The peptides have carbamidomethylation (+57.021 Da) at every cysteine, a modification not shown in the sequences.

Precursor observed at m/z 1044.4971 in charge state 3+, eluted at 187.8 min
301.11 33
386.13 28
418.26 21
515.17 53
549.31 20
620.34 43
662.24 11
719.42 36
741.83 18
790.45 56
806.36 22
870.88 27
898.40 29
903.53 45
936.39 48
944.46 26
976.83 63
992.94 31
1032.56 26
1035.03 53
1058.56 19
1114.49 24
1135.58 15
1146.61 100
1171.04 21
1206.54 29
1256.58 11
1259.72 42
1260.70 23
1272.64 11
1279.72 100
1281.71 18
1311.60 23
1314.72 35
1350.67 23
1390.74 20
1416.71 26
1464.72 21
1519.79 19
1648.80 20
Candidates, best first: {"GQDMETEAHQNKLEEMINELAVAMTAVK via the M+1 peak": "probable"}
Calculated monoisotopic mass: 3129.4781 Da
From protein: Transmembrane emp24 domain-containing protein 2 (TMED2, Q15363)
Location: 118-145
Measured neutral mass: 3130.469 Da (M+1 peak)
Marked peaks:
301.11 33 b3
386.13 28 ?
418.26 21 y4
515.17 53 ?
549.31 20 y5
620.34 43 y6
662.24 11 b6
719.42 36 y7
741.83 18 b13 2+
790.45 56 y8
806.36 22 b14 2+
870.88 27 b15 2+
898.40 29 ?
903.53 45 y9
936.39 48 b16 2+
944.46 26 ?
976.83 63 ?
992.94 31 b17 2+
1032.56 26 y10
1035.03 53 ?
1058.56 19 ?
1114.49 24 b19 2+
1135.58 15 ?
1146.61 100 y11
1171.04 21 b20 2+
1206.54 29 b21 2+
1256.58 11 ?
1259.72 42 y12
1260.70 23 ?
1272.64 11 ?
1279.72 100 ?
1281.71 18 ?
1311.60 23 ?
1314.72 35 ?
1350.67 23 ?
1390.74 20 y13
1416.71 26 ?
1464.72 21 y26-NH3 2+
1519.79 19 y14
1648.80 20 y15

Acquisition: The biological material was derived from Homo sapiens. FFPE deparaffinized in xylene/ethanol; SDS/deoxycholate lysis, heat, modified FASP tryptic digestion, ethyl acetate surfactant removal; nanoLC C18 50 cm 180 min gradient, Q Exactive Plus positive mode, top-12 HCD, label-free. Experimental condition: material: colon mucosal biopsy (sigmoid colon); clinical group: healthy; treatment: snap frozen; time: 0 min before stabilization; method: label-free nanoLC-MS/MS, Q Exactive Plus, positive HCD. Digestion was done with trypsin. The spectra were recorded with HCD fragmentation.